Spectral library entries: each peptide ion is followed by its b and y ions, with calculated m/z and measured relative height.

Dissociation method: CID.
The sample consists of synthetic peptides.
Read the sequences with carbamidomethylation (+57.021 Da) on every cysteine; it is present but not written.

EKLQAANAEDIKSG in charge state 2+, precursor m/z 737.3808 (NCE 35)
258.145  5 (b2)
291.166  20 (y3)
371.229  12 (b3)
404.250  35 (y4)
499.287  8 (b4)
519.277  18 (y5)
552.270  12 (y11^2)
570.325  10 (b5)
592.301  5 (b11^2)
608.812  22 (y12^2)
641.362  8 (b6)
648.320  12 (y6)
656.349  30 (b12^2)
672.859  32 (y13^2)
699.865  48 (b13^2)
719.357  100 (y7)
755.405  8 (b7)
826.442  5 (b8)
833.400  22 (y8)
904.437  27 (y9)
955.484  12 (b9)
975.474  43 (y10)
1070.511  77 (b10)
1103.533  22 (y11)
1183.595  70 (b11)
1216.617  32 (y12)

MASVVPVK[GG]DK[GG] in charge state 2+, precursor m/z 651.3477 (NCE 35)
203.085  1 (b2)
261.156  5 (y1)
290.117  2 (b3)
376.183  4 (y2)
389.185  6 (b4)
407.725  2 (y5^2)
457.259  2 (y6^2)
488.254  17 (b5)
506.793  2 (y7^2)
521.273  3 (b9^2)
550.309  6 (y8^2)
585.307  8 (b6)
585.828  6 (y9^2)
618.321  7 (y3)
684.375  2 (b7)
717.389  7 (y4)
814.442  100 (y5)
913.510  20 (y6)
926.513  3 (b8)
1012.579  3 (y7)
1041.540  8 (b9)
1099.611  2 (y8)

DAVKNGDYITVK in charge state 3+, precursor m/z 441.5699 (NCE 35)
147.113  12 (y1)
187.071  3 (b2)
207.621  11 (b4^2)
230.660  12 (y4^2)
246.181  8 (y2)
264.642  10 (b5^2)
286.140  1 (b3)
293.153  8 (b6^2)
312.192  33 (y5^2)
347.229  100 (y3)
350.667  24 (b7^2)
369.705  25 (y6^2)
398.216  14 (y7^2)
414.235  15 (b4)
432.198  70 (b8^2)
455.237  36 (y8^2)
460.313  92 (y4)
488.740  27 (b9^2)
519.285  5 (y9^2)
528.278  8 (b5)
539.264  18 (b10^2)
568.819  16 (y10^2)
585.299  11 (b6)
588.798  4 (b11^2)
604.338  79 (y11^2)
623.376  47 (y5)
700.326  18 (b7)
738.403  11 (y6)
795.425  7 (y7)
863.389  15 (b8)

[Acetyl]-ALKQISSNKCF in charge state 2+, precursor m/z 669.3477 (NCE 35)
227.139  10 (b2)
326.117  61 (y2)
328.147  4 (y5^2)
355.234  16 (b3)
371.663  4 (y6^2)
385.724  2 (b7^2)
442.745  3 (b8^2)
454.212  19 (y3)
483.293  46 (b4)
492.234  2 (y8^2)
506.793  5 (b9^2)
556.282  34 (y9^2)
568.255  22 (y4)
586.808  62 (b10^2)
596.377  89 (b5)
612.824  54 (y10^2)
655.287  33 (y5)
683.409  9 (b6)
742.319  100 (y6)
770.441  6 (b7)
855.403  53 (y7)
884.484  15 (b8)
983.461  35 (y8)
1012.579  76 (b9)
1111.556  8 (y9)

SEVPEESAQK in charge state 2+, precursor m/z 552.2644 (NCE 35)
217.082  27 (b2)
316.150  28 (b3)
394.693  16 (y7^2)
433.241  2 (y4)
444.227  22 (y8^2)
671.288  1 (b6)
788.378  100 (y7)
887.447  14 (y8)

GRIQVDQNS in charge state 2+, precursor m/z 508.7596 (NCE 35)
214.130  4 (b2)
220.093  11 (y2)
327.214  4 (b3)
348.151  7 (y3)
399.217  7 (b7^2)
455.272  24 (b4)
456.238  100 (b8^2)
463.178  40 (y4)
480.249  4 (y8^2)
554.341  62 (b5)
562.247  13 (y5)
669.368  18 (b6)
690.305  2 (y6)
797.426  29 (b7)
803.389  7 (y7)

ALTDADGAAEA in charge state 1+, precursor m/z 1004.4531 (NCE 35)
401.203  2 (b4)
418.193  2 (y5)
587.267  7 (b6)
604.257  8 (y7)
644.289  4 (b7)
715.326  26 (b8)
719.284  3 (y8)
786.363  80 (b9)
820.332  6 (y9)
915.405  100 (b10)

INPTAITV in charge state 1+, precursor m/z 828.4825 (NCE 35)
403.255  1 (y4)
426.235  2 (b4)
497.272  27 (b5)
601.356  53 (y6)
610.356  100 (b6)
711.404  93 (b7)
715.398  2 (y7)

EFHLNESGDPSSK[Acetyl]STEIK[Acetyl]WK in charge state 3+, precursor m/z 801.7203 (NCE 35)
333.192  19 (y2)
373.216  2 (y5^2)
414.177  4 (b3)
429.193  1 (b7^2)
457.704  3 (b8^2)
467.256  3 (y7^2)
503.298  41 (y3)
515.217  4 (b9^2)
527.261  3 (b4)
552.308  16 (y8^2)
563.744  7 (b10^2)
595.824  14 (y9^2)
607.260  16 (b11^2)
616.382  32 (y4)
639.340  3 (y10^2)
641.304  16 (b5)
650.776  9 (b12^2)
687.867  100 (y11^2)
735.828  64 (b13^2)
745.424  39 (y5)
770.347  41 (b6)
773.891  20 (y13^2)
779.344  35 (b14^2)
817.407  8 (y14^2)
829.868  14 (b15^2)
846.472  42 (y6)
857.379  6 (b7)
881.928  7 (y15^2)
894.390  35 (b16^2)
914.400  6 (b8)
933.504  88 (y7)
938.950  4 (y16^2)
950.932  49 (b17^2)
995.492  3 (y17^2)
1029.427  58 (b9)
1035.984  57 (b18^2)
1064.021  6 (y18^2)
1103.609  15 (y8)
1126.480  3 (b10)
1129.024  29 (b19^2)
1137.556  2 (y19^2)
1190.642  6 (y9)
1213.512  15 (b11)
1277.674  5 (y10)
1300.544  7 (b12)
1374.726  2 (y11)
1470.650  2 (b13)

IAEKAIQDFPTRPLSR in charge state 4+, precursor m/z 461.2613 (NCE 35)
185.128  4 (b2)
276.168  2 (y7^3)
377.727  2 (b7^2)
406.219  1 (y10^3)
413.748  19 (y7^2)
435.240  3 (b8^2)
442.266  1 (b4)
487.283  15 (y8^2)
508.774  2 (b9^2)
510.291  4 (y13^3)
544.796  15 (y9^2)
553.306  53 (y14^3)
576.985  100 (y15^3)
608.825  4 (y10^2)
626.387  1 (b6)
665.367  1 (y11^2)
700.886  5 (y12^2)
869.473  2 (b8)